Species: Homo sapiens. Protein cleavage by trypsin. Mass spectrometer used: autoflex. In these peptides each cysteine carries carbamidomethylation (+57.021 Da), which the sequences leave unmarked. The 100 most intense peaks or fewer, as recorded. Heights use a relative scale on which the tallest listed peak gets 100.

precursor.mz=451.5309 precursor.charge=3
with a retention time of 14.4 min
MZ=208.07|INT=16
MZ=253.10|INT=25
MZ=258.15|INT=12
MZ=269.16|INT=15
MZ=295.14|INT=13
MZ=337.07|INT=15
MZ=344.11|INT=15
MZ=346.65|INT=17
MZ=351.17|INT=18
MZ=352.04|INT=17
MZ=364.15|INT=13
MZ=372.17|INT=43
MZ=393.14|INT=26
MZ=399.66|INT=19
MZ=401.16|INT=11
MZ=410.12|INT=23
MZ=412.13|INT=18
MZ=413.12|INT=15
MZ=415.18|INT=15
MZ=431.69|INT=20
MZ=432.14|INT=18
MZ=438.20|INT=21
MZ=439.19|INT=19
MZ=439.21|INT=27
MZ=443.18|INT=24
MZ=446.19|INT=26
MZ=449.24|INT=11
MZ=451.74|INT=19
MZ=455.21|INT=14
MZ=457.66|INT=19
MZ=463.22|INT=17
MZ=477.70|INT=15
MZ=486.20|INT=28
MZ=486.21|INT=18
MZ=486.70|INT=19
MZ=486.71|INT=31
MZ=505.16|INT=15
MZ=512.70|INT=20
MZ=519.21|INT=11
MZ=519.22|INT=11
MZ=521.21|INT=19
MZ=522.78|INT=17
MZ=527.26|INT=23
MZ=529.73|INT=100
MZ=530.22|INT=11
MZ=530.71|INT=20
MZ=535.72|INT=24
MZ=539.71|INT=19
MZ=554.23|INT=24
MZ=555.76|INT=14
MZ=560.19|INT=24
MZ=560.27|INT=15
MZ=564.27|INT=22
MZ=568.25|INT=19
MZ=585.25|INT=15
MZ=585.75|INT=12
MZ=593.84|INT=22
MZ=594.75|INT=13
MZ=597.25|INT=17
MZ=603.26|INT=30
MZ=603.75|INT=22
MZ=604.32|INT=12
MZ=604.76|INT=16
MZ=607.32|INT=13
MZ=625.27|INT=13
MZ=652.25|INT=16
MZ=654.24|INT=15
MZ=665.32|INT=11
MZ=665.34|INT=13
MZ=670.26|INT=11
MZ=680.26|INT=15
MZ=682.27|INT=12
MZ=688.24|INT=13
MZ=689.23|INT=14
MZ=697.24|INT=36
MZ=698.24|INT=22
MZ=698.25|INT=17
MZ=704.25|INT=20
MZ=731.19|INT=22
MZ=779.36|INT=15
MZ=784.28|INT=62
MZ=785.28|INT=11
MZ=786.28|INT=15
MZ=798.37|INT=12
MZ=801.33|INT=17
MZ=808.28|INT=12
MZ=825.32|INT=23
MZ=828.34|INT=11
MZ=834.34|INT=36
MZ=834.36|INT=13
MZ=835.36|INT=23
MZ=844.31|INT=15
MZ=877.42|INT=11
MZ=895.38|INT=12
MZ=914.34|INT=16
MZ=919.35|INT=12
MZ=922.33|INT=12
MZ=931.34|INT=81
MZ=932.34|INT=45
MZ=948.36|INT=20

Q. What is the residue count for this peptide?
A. A total of 10 residues.

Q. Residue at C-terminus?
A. The residue is lysine (K).

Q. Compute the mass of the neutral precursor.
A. Take the m/z, subtract 1.00728, multiply what remains by 3, and you get 1351.571 Da.

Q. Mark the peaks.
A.
- 527.26: y4
- 834.36: y6 +FC
- 486.21: y7(2+) +H
- 529.73: y8(2+) +S
- 603.26: y9(2+) +F
- 519.22: b4
- 539.71: b8(2+)
- 258.15: y2-NH3
- 670.26: y5-NH3
- 477.70: y7-NH3(2+)
- 521.21: y8-NH3(2+)
- 594.75: y9-NH3(2+)
- 530.71: b8-H2O(2+)
- 530.22: y8(2+) iso1
- 603.75: y9(2+) iso1

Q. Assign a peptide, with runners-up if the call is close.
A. FFSHFCHDQK - 0.98

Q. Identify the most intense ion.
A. The ion at m/z 529.73 is y8(2+), corresponding to the last 8 residues (SHFCHDQK), charge 2+.

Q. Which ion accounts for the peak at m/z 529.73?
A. It is y8(2+) at m/z 529.73: the last 8 residues (SHFCHDQK), charge 2+.

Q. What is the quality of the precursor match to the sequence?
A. Error in ppm: -4.4 (calculated m/z 451.5329).

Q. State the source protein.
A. Leucine--tRNA ligase, mitochondrial (LARS2, Q15031), residues 573 to 582.